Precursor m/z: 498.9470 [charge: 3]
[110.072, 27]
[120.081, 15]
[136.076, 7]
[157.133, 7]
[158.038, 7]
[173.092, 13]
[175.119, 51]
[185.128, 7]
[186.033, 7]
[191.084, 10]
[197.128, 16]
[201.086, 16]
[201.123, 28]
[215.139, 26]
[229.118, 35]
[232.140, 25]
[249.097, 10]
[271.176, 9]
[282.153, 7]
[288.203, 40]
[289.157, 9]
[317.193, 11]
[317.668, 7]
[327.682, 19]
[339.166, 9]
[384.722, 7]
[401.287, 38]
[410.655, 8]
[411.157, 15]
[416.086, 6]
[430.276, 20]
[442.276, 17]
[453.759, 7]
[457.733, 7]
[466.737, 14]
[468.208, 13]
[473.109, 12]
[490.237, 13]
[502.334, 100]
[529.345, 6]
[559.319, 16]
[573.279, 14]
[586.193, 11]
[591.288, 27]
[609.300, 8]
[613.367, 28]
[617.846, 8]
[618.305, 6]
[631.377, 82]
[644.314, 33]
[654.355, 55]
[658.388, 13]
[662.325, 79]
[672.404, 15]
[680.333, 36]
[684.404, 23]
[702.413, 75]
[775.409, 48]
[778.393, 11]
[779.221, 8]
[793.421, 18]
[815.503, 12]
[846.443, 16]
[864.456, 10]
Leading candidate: EIQHTALAETLLR, 0.99
Elemental formula: C65H111N19O21
Theoretical neutral mass: 1493.8202 Da
Precursor mass error: -0.7 ppm
Share of listed intensity explained: 60%
Bond coverage: 8 of 12
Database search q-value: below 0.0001
Observed mass: 1493.819 Da
Fragment annotation:
110.072  imm(H)
157.133  int. AL-CO
173.092  int. TA
175.119  y1
185.128  int. AL
201.086  int. AE
215.139  a2
271.176  y2-NH3
288.203  y2
401.287  y3
490.237  b4-H2O
502.334  y4
591.288  b5-H2O
609.300  b5
613.367  y5-H2O
617.846  y11-H2O²⁺
631.377  y5
662.325  b6-H2O
680.333  b6
684.404  y6-H2O
702.413  y6
775.409  b7-H2O
793.421  b7
815.503  y7
846.443  b8-H2O
864.456  b8

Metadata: Proteins extracted in 2% SDC with sonication, reduced, alkylated and digested twice with trypsin, desalted on C18 tips; label-free reverse-phase nanoLC (180 min gradient) on a Q Exactive Plus, positive mode, top-10 HCD. Sample conditions: organism: Synechococcus; treatment: uninfected. Protein cleavage by trypsin. Fragment ions were generated by HCD.